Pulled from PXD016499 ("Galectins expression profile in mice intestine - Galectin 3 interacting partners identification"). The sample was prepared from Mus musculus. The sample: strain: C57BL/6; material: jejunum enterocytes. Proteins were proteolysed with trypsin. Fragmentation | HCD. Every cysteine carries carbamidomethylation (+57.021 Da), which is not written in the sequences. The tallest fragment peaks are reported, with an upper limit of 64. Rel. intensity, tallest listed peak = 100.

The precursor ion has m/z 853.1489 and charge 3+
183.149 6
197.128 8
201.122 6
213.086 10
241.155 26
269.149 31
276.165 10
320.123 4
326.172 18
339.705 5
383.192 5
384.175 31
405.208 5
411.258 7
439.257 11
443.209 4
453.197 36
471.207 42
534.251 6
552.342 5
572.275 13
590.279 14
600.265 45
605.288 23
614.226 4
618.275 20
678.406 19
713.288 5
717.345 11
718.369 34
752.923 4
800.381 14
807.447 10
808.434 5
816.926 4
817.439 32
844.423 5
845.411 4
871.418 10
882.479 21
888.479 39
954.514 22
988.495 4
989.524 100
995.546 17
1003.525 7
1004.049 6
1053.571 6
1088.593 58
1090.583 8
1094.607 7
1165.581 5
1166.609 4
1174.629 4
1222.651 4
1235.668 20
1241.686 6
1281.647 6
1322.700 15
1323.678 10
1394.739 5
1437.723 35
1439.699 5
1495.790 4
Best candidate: LPDLIIFLHTLNNVFEPHVAVR
Conf.: good
Elemental formula: C121H189N31O30 | Calculated mass: 2556.4217 Da | Mass error: +1.3 ppm | Protein's organism: Mus musculus | Measured neutral mass: 2556.425 Da | Stretches of unproven order: L1-D3, I6-L8, P17-R22
Explained peaks: 183.149 is a2 | 326.172 is b3 | 339.705 is y6 2+ | 411.258 is a4 | 439.257 is b4 | 552.342 is b5 | 678.406 is y6 | 752.923 is b13 2+ | 807.447 is y7 | 808.434 is y14-NH3 2+ | 816.926 is y14 2+ | 954.514 is y8 | 1053.571 is y9 | 1281.647 is y11 | 1394.739 is y12 | 1495.790 is y13